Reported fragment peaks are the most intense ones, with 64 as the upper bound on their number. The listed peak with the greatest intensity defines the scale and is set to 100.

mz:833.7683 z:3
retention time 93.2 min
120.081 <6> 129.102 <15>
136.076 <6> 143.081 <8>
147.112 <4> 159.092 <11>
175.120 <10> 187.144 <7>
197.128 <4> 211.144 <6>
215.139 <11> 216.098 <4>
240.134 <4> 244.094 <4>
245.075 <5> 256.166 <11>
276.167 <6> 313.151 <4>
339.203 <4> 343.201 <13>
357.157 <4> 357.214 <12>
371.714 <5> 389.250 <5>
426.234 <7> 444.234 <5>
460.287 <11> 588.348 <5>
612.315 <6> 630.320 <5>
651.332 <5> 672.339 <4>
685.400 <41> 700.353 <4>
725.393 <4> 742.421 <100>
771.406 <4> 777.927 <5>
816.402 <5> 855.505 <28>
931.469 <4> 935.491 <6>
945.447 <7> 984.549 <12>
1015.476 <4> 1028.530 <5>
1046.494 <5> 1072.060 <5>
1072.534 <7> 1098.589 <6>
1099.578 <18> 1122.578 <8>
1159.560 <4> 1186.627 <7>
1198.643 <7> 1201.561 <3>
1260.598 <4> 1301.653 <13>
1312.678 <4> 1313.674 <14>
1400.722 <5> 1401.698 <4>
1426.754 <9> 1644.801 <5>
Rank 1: AAITSWWEKIDVN[Deamidated]EIGPQALTR - 99%
Elemental formula: C113H175N29O35
Theoretical neutral mass: 2498.2805 Da
Mass error: +1.0 ppm
Intensity explained: 79%
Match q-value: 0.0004
Explained peaks:
742.421  y7
685.400  y6
855.505  y8
1099.578  y10
1313.674  y12
343.201  y6++
1301.653  b11
357.214  b4
984.549  y9
159.092  immonium W
256.166  b3
215.139  int. IT
460.287  y4
175.120  y1
1426.754  y13
1122.578  y19++
143.081  b2
945.447  b8
1198.643  y11
1186.627  b10
426.234  b5-H2O
187.144  int. IT-CO
276.167  y2
935.491  y16++
612.315  b6-H2O
1644.801  b14
389.250  y3
1028.530  y17++
371.714  y7++
588.348  y5
777.927  y14++
816.402  b7
245.075  int. N[Deamidated]E
1400.722  b12
630.320  b6
651.332  b11++
197.128  int. IT-H2O
339.203  b4-H2O
725.393  y7-NH3

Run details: The sample material stems from Dicentrarchus labrax. The sample: material: blood serum. Proteolytic enzyme: trypsin. MS instrument: Orbitrap Exploris 480.